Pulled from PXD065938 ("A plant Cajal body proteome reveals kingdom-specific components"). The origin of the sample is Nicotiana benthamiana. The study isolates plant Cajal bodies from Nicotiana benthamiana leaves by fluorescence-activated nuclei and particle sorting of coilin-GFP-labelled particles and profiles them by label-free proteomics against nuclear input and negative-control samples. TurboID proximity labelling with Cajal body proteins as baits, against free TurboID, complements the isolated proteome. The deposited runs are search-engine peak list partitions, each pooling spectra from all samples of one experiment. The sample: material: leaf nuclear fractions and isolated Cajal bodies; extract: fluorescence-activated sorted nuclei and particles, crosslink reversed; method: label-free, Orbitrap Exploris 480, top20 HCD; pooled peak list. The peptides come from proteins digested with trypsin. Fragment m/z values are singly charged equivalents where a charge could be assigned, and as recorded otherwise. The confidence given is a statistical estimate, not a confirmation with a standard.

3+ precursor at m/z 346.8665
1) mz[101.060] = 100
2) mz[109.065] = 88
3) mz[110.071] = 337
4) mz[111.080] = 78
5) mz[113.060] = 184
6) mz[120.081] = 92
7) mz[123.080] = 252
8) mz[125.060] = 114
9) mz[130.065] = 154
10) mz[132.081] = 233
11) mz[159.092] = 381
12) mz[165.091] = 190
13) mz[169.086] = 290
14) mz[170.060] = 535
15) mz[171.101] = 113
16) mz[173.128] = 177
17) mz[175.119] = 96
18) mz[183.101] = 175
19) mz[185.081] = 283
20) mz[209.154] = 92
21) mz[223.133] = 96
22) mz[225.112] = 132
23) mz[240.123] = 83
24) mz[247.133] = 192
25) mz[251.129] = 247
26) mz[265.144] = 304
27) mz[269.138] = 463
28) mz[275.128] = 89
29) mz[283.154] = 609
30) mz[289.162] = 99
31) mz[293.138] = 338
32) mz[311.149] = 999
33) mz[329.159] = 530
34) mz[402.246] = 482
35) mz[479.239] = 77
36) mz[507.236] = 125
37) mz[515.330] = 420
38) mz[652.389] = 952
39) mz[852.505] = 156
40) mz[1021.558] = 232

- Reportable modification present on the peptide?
  Nope.

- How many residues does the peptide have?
  Peptide length = 8 residues.

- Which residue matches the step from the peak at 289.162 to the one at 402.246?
  Taking the difference yields 113.084, in agreement with leucine or isoleucine (L/I), residue mass 113.084.

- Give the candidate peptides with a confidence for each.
  WTVHILNR
Posterior probability: 0.99

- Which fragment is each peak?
  H immonium: 110.071
W immonium: 159.092
y1: 175.119
y2: 289.162
y3: 402.246
y4: 515.330
y5: 652.389
y7: 852.505

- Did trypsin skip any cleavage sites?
  No site was missed.

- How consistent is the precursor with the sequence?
  Theoretical m/z = 346.8663, thus error = +0.6 ppm.

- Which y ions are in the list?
  y1, y2, y3, y4, y5 and y7.